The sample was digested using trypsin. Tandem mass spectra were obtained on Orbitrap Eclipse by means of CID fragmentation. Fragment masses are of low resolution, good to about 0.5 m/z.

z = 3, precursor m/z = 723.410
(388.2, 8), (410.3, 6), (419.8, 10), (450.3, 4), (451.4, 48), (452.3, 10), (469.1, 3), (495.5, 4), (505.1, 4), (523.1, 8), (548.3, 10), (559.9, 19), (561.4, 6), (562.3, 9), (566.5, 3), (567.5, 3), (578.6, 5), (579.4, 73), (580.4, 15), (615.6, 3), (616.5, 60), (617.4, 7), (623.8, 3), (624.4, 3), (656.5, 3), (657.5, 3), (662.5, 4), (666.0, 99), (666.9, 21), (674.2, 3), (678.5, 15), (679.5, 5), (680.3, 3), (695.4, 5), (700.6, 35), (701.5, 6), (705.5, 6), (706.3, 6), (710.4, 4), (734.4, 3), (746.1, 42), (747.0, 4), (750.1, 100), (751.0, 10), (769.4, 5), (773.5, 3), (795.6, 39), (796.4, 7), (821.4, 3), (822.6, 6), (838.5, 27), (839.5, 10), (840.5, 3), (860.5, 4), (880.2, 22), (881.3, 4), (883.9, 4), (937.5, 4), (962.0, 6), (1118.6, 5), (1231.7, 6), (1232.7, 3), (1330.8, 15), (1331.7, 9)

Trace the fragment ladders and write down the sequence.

The precursor at m/z 723.410 with charge 3+ has a neutral mass of 2167.208 Da.

The y-ion series, read from the C-terminus, with a start of 19.018 (water plus a proton):
y1 451.4: +432.4 = K(+304.21)
y2 579.4: +128.0 = Q
y3 678.5: +99.1 = V
y4 838.5: +160.0 = C(+57.02)
y5 937.5: +99.0 = V
MH+ - last y ion: 1230.7 = residues left unassigned

b ladder (N-terminus first), start = proton (1.007):
b ion 860.5: +859.5 = residues left unassigned
b ion 1118.6: +258.1 = perhaps E + E
b ion 1231.7: +113.1 = L/I
b ion 1330.8: +99.1 = V

Together the steps give <gap 859.5><gap 258.1>LVC[Carbamidomethyl]VQK[TMTpro], with each open stretch written as its mass. L is written for L/I.

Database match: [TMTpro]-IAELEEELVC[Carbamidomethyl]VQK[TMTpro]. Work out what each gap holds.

The gap of 859.5 is [TMTpro]-IAELE, calculated 859.498.
The gap of 258.1 is EE, calculated 258.085.
Calculated mass 2167.206 Da; observed 2167.208 Da.

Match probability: 99%
Fragment annotation:
- b9++, 666.0
- y2, 579.4
- b8++, 616.5
- y1, 451.4
- b10++, 746.1
- b11++, 795.6
- y4, 838.5
- b7++, 559.9
- b9, 1330.8
- y3, 678.5
- y2 13C, 580.4
- y4++, 419.8
- y1 13C, 452.3
- y4 13C, 839.5
- b9 13C, 1331.7
- y2-NH3, 562.3
- b8, 1231.7
- y2-H2O, 561.4
- y3 13C, 679.5
- b7, 1118.6
- y5, 937.5
- b5, 860.5
- b8 13C, 1232.7